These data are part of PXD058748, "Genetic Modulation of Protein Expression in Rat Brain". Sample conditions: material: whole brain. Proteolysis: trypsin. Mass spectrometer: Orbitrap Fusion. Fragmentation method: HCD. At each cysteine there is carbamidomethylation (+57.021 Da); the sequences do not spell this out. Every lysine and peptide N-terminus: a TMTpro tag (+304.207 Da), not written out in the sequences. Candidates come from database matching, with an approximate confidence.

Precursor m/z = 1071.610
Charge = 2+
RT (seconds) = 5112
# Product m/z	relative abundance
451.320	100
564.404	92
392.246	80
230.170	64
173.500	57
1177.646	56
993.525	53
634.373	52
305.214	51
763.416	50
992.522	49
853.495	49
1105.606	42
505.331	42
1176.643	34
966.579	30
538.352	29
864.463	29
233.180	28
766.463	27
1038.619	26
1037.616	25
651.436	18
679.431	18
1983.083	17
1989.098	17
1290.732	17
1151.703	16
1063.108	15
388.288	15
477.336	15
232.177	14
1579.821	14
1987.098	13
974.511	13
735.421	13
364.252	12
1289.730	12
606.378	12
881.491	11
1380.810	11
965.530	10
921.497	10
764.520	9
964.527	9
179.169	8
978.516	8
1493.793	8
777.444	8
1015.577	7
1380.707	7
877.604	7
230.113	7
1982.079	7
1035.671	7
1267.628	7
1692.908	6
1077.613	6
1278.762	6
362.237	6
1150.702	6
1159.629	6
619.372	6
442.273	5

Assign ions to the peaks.
451.320: y1 +K, 564.404: y2 +L, 679.431: y3 +D, 766.463: y4 +S, 853.495: y5 +S, 966.579: y6 +L, 1037.616: y7 +A, 1150.702: y8 +L, 1278.762: y9 +Q, 392.246: b1 +S, 505.331: b2 +L, 634.373: b3 +E, 763.416: b4 +E, 864.463: b5 +T, 992.522: b6 +Q, 1105.606: b7 +L, 1176.643: b8 +A, 1289.730: b9 +L, 974.511: b6-H2O, 364.252: a1, 477.336: a2, 606.378: a3, 735.421: a4, 964.527: a6, 1077.613: a7, 230.113: internal TQ, 305.214: tag ion, 965.530: a6+i, 993.525: b6+i, 1038.619: y7+i, 1290.732: b9+i

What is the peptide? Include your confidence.
SLEETQLALSSDLK
Conf.: 99%

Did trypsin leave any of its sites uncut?
None present.

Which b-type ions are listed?
b1, b2, b3, b4, b5, b6, b7, b8 and b9.

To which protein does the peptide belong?
Cytoskeleton-associated protein 4 (Ckap4, D3ZH41), residues 450 to 463.

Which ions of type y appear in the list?
y1, y2, y3, y4, y5, y6, y7, y8 and y9.